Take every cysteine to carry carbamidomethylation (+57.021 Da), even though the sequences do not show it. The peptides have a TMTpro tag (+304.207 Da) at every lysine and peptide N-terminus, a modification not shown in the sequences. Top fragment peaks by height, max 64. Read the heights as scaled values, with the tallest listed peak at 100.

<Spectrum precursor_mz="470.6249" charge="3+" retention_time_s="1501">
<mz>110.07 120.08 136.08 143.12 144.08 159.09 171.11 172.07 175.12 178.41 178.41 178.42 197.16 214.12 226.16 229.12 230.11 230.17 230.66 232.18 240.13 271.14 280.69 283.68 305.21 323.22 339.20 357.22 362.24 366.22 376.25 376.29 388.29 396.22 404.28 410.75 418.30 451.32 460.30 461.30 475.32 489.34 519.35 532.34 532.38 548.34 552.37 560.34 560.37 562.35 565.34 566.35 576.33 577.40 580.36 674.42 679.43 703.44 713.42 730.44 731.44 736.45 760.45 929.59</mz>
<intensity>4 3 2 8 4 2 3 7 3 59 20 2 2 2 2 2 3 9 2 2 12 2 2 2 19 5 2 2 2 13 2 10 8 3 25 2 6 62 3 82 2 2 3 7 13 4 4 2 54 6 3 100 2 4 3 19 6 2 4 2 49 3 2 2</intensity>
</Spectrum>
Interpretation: VGVNGLDK
Chance of being right: 99%
Mods: only the fixed ones
Elemental formula: C50[13C]14H110N12[15N]4O18
Monoisotopic mass: 1408.8535 Da
Matched intensity: 69%
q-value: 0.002
Observed mass: 1408.853 Da
Order not shown by the fragments: none
Assignments: {"451.32": "y1", "226.16": "y1^2+", "566.35": "y2", "283.68": "y2^2+", "679.43": "y3", "736.45": "y4", "404.28": "b1", "461.30": "b2", "560.37": "b3", "674.42": "b4", "731.44": "b5", "548.34": "y2-18", "713.42": "b5-18", "376.29": "a1", "532.38": "a3", "703.44": "a5", "143.12": "internal-GL-28", "144.08": "internal-NG-28", "171.11": "internal-GL", "172.07": "internal-NG", "214.12": "internal-VN", "229.12": "internal-LD", "271.14": "internal-GVN", "305.21": "whole tag"}

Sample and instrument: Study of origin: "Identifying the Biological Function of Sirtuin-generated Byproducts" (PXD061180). Sampled organism(s): Homo sapiens. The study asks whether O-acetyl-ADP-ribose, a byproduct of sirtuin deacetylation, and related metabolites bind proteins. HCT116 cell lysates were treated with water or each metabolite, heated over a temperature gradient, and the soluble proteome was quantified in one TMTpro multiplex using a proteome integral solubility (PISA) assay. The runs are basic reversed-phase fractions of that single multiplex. Recorded for this sample: strain: HCT116; material: cell lysate; extract: soluble fraction after 48-58 °C heat gradient; multiplexed treatments: water control, O-acetyl-ADP-ribose, ADP-ribose, nicotinamide, NAD, AMP (1 mM each). enzyme=trypsin. How were the spectra acquired? On Orbitrap Fusion Lumos, using HCD.